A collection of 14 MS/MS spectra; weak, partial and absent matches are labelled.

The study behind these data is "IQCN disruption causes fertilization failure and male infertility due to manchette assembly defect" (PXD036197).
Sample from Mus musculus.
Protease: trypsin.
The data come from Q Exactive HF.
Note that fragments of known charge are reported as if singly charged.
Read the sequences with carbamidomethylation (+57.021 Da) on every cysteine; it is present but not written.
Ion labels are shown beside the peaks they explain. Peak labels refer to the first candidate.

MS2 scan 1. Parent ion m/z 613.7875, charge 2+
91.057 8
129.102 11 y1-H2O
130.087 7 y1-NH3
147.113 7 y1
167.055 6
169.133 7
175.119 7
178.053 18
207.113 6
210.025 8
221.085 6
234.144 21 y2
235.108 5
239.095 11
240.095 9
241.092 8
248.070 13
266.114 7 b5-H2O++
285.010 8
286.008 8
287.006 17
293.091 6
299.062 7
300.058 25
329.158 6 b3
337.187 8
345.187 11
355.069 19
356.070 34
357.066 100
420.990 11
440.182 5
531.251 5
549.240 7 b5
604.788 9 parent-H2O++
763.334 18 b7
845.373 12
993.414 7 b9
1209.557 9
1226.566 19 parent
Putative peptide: RGDGYVDTESK
Estimated confidence: very high, 99%

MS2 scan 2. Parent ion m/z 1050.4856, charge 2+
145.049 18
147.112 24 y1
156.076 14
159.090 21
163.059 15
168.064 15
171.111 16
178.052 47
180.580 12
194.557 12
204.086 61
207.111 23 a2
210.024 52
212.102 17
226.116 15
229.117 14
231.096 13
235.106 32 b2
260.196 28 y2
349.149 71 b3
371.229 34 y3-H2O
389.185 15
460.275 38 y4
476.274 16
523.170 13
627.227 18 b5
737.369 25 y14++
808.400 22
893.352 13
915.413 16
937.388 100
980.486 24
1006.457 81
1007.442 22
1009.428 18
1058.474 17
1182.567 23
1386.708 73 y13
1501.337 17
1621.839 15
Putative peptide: SFNMM[Oxidation]SPTGDNSELLAEIK
Estimated confidence: moderate, 70%
Also possible: SFNM[Oxidation]MSPTGDNSELLAEIK - very low, 15%

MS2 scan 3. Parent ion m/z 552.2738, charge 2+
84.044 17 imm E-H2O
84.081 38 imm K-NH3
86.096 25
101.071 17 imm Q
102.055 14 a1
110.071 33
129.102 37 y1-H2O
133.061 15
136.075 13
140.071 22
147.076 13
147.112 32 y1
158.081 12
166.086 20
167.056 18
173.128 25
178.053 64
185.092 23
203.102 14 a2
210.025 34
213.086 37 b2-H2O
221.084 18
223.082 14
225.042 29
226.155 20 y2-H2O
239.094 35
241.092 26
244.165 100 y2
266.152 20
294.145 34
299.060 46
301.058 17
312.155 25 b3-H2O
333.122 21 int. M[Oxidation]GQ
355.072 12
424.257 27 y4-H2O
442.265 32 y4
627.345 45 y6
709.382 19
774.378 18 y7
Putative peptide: ETVM[Oxidation]GQPTPK
Estimated confidence: very high, 99%

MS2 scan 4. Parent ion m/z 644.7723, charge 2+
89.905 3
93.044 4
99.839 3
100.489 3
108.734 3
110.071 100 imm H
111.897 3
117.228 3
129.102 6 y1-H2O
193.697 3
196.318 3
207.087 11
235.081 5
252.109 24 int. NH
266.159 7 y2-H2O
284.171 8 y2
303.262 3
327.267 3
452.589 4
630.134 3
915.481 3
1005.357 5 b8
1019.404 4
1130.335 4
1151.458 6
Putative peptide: [Gln->pyro-Glu]-QCTFENQNHK
Estimated confidence: low, 60%
Also possible: anything else - low, 40%

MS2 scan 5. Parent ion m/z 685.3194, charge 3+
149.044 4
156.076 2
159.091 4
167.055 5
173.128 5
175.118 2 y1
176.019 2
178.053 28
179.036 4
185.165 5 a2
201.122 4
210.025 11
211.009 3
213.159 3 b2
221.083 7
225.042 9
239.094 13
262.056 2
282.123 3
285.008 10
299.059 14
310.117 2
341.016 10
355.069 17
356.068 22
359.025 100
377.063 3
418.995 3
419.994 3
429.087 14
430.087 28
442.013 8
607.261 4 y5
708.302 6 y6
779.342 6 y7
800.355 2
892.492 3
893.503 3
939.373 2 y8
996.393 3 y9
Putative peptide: VLLSLGCSDLGCATCQSGR
Estimated confidence: high, 90%

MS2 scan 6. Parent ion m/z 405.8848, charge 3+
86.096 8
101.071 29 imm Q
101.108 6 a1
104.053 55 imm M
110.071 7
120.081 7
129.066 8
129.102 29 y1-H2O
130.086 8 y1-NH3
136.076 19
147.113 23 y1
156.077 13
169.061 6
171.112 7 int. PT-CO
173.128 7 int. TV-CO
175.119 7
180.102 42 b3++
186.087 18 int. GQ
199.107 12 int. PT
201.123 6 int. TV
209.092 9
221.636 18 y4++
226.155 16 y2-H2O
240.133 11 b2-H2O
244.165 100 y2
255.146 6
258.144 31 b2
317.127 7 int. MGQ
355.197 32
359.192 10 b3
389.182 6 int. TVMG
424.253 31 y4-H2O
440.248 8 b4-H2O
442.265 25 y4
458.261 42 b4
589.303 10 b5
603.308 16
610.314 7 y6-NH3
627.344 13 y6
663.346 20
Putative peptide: KETVMGQPTPK
Estimated confidence: very high, 99%

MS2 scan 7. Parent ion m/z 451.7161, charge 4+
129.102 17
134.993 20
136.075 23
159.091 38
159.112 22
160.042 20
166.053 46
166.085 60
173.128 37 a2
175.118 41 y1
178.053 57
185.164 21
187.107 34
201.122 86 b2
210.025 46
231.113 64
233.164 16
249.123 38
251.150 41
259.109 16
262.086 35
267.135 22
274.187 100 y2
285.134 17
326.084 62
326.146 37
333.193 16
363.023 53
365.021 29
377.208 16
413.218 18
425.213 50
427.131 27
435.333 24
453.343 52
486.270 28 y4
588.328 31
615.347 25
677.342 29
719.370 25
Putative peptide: VTCVVVDVSEDDPDVR
Estimated confidence: high, 90%

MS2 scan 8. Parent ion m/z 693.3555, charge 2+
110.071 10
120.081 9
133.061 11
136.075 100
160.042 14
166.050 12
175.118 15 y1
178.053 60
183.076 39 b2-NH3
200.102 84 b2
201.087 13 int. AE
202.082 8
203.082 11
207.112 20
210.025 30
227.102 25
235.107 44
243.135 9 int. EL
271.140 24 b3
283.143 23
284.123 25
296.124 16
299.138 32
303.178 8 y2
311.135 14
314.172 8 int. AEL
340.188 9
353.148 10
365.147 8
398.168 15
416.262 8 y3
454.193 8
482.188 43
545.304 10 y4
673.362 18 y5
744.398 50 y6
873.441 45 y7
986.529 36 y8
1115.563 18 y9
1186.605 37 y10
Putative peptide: AQAELEAQELQR
Estimated confidence: very high, 99%

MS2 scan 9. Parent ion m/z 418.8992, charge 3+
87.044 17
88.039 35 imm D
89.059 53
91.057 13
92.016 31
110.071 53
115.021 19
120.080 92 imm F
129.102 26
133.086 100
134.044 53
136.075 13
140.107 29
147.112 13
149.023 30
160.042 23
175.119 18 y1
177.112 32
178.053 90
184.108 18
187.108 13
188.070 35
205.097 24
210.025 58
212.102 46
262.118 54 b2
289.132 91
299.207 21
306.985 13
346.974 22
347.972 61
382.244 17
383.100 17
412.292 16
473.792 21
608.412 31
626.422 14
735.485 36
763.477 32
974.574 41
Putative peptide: FNFTLKDLTR
Estimated confidence: low, 60%
Also possible: anything else - low, 40%

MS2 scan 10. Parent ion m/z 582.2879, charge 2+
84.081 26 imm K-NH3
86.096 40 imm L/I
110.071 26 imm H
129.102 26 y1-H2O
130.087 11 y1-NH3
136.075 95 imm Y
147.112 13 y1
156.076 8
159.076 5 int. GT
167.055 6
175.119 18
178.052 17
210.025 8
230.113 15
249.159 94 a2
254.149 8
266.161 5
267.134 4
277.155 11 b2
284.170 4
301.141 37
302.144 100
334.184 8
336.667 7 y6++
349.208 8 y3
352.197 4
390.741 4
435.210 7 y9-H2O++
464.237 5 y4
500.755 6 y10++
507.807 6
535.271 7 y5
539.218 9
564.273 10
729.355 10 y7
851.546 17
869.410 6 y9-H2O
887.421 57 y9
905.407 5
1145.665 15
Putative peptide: YIGTGHADTTK
Estimated confidence: very high, 99%

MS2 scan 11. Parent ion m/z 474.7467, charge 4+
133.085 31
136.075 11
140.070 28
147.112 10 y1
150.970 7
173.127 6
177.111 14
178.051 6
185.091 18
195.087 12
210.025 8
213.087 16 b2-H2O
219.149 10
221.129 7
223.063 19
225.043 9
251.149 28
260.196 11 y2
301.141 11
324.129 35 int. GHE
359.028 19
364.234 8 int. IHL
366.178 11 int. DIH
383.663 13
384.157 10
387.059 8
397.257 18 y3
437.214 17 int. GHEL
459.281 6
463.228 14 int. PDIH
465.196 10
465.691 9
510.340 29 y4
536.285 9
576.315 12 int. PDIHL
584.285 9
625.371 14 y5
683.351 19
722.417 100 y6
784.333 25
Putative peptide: ETFVGHELFNPDIHLK
Estimated confidence: high, 90%

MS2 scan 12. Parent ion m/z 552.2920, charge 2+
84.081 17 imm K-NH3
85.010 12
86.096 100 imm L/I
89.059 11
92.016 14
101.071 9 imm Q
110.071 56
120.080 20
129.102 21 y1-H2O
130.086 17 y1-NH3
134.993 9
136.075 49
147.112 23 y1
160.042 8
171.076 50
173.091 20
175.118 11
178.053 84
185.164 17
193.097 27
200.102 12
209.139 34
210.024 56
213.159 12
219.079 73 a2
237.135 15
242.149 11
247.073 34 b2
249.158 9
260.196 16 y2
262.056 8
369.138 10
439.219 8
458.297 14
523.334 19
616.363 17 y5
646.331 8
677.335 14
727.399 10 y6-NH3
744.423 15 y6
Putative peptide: DMLQEQVLK
Estimated confidence: very high, 99%

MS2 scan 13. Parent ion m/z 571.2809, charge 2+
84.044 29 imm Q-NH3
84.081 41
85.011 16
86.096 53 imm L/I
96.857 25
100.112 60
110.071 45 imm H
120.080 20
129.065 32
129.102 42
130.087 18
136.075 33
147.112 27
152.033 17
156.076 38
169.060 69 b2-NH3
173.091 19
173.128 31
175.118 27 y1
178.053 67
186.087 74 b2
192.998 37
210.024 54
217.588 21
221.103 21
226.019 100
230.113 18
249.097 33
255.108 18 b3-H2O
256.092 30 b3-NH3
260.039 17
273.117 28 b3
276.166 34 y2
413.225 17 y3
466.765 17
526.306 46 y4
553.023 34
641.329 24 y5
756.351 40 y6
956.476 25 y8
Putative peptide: GQSLDDLHTR
Estimated confidence: very high, 99%

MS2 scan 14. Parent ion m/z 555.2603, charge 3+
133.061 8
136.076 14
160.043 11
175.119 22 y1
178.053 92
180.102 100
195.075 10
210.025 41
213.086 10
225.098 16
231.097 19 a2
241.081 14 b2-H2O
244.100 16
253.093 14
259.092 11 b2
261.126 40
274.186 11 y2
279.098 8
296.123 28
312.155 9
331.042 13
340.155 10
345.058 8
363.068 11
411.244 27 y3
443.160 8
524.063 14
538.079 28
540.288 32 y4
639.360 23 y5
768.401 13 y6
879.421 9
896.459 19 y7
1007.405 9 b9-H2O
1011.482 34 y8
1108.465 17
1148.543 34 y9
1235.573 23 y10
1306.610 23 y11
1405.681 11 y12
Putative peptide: EEVASHDQEVEHVR
Estimated confidence: very high, 99%